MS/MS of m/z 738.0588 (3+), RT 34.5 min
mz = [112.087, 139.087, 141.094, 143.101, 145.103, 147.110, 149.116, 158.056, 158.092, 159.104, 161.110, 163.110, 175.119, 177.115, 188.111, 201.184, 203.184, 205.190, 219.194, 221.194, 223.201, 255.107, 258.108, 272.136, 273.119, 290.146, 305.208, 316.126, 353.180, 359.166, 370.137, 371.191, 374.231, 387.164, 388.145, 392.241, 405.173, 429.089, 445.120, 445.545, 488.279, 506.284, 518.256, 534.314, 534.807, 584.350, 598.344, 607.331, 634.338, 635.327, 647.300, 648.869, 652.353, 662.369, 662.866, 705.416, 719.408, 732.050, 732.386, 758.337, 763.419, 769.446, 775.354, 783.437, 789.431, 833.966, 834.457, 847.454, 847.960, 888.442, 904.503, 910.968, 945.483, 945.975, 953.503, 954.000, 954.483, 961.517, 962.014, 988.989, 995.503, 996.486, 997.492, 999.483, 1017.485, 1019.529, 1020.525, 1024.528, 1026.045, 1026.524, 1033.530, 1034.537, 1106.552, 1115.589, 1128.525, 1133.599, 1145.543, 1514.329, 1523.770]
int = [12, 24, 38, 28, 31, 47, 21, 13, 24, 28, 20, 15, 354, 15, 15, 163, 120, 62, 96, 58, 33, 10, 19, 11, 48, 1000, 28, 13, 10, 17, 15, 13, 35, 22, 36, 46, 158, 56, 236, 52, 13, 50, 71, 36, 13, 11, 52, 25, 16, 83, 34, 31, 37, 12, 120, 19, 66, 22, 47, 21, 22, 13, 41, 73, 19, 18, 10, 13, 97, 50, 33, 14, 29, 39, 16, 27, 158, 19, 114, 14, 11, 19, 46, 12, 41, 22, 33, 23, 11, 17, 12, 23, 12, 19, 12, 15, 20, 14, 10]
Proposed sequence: [iTRAQ8plex]-SNEK[iTRAQ8plex]QELQELN[Deamidated]DR (99%)
Modified residues: an iTRAQ 8-plex tag on the N-terminus, an iTRAQ 8-plex tag on K4 and deamidation on N11
Calculated mass: 2211.1593 Da
Precursor error: -2.1 ppm
Bond coverage: 12 of 12
Precursor neutral mass: 2211.155 Da
Order taken from the database: none
Fragment ions: 112.087 imm R-NH3, 158.092 y1-NH3, 175.119 y1, 258.108 internal QE, 272.136 y2-H2O, 273.119 y2-NH3, 290.146 y2, 305.208 cleaved tag, 353.180 internal QEL-H2O, 371.191 internal QEL, 387.164 y3-H2O, 388.145 y3-NH3, 392.241 b1, 405.173 y3, 488.279 b2-H2O, 506.284 b2, 518.256 y4, 534.314 b4++, 534.807 b4++ M+1, 598.344 b5++, 607.331 a3, 635.327 b3, 647.300 y5, 662.866 b6++, 719.408 b7++, 732.050 precursor-H2O+++, 732.386 precursor-NH3+++, 758.337 y6-NH3, 775.354 y6, 783.437 b8++, 789.431 y10++, 847.960 b9++, 888.442 y7, 904.503 b10++, 910.968 y12++, 953.503 b11-NH3++, 954.000 b11-NH3++ M+1, 962.014 b11++, 999.483 y8-H2O, 1017.485 y8, 1019.529 b12++, 1128.525 y9-NH3, 1145.543 y9

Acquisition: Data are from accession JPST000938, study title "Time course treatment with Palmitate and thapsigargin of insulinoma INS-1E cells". organism=Rattus rattus. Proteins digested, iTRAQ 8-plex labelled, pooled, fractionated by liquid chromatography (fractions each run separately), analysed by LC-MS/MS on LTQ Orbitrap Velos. Experimental condition: material: INS-1E insulinoma cells; strain: INS-1E. Digestion of the proteins employed trypsin. Fragmentation by HCD; spectra measured on LTQ Orbitrap Velos.